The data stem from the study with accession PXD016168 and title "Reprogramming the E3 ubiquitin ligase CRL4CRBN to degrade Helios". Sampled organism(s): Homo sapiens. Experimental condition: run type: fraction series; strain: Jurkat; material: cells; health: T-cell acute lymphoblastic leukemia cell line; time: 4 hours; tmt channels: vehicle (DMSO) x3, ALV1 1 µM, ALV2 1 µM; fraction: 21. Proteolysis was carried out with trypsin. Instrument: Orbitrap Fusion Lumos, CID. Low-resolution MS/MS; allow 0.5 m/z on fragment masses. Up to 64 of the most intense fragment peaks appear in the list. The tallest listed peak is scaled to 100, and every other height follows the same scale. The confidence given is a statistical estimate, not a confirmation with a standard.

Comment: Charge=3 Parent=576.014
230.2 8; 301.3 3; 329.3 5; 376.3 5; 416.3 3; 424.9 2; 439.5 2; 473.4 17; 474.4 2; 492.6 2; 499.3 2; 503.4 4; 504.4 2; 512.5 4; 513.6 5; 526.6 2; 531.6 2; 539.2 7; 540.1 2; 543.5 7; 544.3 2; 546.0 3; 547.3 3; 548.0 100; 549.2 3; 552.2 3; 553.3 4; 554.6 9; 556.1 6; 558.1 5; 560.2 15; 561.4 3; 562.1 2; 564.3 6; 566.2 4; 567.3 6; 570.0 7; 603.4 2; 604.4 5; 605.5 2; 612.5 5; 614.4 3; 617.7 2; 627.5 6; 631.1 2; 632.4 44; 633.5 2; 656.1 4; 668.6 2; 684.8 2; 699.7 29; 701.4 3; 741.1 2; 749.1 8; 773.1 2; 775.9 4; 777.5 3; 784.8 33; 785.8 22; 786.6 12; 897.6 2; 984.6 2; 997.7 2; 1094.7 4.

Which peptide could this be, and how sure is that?
[TMT6plex]-VSSEPPASIRPK[TMT6plex] (0.99)

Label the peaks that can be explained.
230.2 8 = unassigned; 301.3 3 = unassigned; 329.3 5 = b1; 376.3 5 = y1; 416.3 3 = b2; 424.9 2 = unassigned; 439.5 2 = unassigned; 473.4 17 = y2; 474.4 2 = y2 13C; 492.6 2 = unassigned; 499.3 2 = y7^2; 503.4 4 = b3; 504.4 2 = unassigned; 512.5 4 = unassigned; 513.6 5 = unassigned; 526.6 2 = unassigned; 531.6 2 = unassigned; 539.2 7 = unassigned; 540.1 2 = unassigned; 543.5 7 = unassigned; 544.3 2 = unassigned; 546.0 3 = unassigned; 547.3 3 = unassigned; 548.0 100 = y8^2; 549.2 3 = unassigned; 552.2 3 = unassigned; 553.3 4 = unassigned; 554.6 9 = unassigned; 556.1 6 = unassigned; 558.1 5 = unassigned; 560.2 15 = unassigned; 561.4 3 = unassigned; 562.1 2 = unassigned; 564.3 6 = unassigned; 566.2 4 = unassigned; 567.3 6 = unassigned; 570.0 7 = unassigned; 603.4 2 = unassigned; 604.4 5 = unassigned; 605.5 2 = unassigned; 612.5 5 = unassigned; 614.4 3 = b4-H2O; 617.7 2 = unassigned; 627.5 6 = b10^2; 631.1 2 = unassigned; 632.4 44 = b4; 633.5 2 = b4 13C; 656.1 4 = y10^2; 668.6 2 = unassigned; 684.8 2 = unassigned; 699.7 29 = y11^2; 701.4 3 = unassigned; 741.1 2 = unassigned; 749.1 8 = unassigned; 773.1 2 = unassigned; 775.9 4 = unassigned; 777.5 3 = unassigned; 784.8 33 = unassigned; 785.8 22 = unassigned; 786.6 12 = unassigned; 897.6 2 = b7; 984.6 2 = b8; 997.7 2 = y7; 1094.7 4 = y8.

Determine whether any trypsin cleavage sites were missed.
No missed sites.